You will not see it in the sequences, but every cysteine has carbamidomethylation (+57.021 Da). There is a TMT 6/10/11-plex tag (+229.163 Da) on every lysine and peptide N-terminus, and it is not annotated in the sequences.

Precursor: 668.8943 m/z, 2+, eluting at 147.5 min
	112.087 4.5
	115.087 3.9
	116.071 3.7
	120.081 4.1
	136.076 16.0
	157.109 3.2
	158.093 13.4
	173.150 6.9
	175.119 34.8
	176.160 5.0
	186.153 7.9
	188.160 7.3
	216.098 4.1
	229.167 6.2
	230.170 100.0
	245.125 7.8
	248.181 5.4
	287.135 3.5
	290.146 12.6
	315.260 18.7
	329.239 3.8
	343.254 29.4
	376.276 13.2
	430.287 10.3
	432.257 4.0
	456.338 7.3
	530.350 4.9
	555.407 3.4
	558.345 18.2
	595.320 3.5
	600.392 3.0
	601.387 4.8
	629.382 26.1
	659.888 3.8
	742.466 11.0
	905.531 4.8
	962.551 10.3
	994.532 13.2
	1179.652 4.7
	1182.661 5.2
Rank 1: LSQALYGLSR
P(correct): 99%
Chemical formula: C57[13C]4H102N15[15N]O17
Error: +2.0 ppm
Intensity explained: 77%
From protein: Large ribosomal subunit protein uL6c (rpl6, Q4G353)
Location: 62-71
Taxon: Emiliania huxleyi
Precursor neutral mass: 1335.774 Da
Residues whose order the peaks leave open: L8-S9
Fragment annotation: 112.087 -> imm. R-NH3; 136.076 -> imm. Y; 157.109 -> y1-H2O; 158.093 -> y1-NH3; 175.119 -> y1; 216.098 -> internal-SQ; 230.170 -> whole tag; 245.125 -> y2-NH3; 287.135 -> internal-SQA; 315.260 -> a1; 343.254 -> b1; 430.287 -> b2; 432.257 -> y4; 530.350 -> a3; 558.345 -> b3; 595.320 -> y5; 601.387 -> a4; 629.382 -> b4; 659.888 -> prec-H2O^2+; 742.466 -> b5; 905.531 -> b6; 962.551 -> b7; 994.532 -> y9

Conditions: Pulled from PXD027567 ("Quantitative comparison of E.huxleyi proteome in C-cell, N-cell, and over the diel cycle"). Species sampled: Emiliania huxleyi. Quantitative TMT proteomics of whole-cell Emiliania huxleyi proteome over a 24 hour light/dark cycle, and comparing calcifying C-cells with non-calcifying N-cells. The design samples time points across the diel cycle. Enzyme used for proteolysis: trypsin. Fragment spectra were generated by HCD and measured on Q Exactive HF.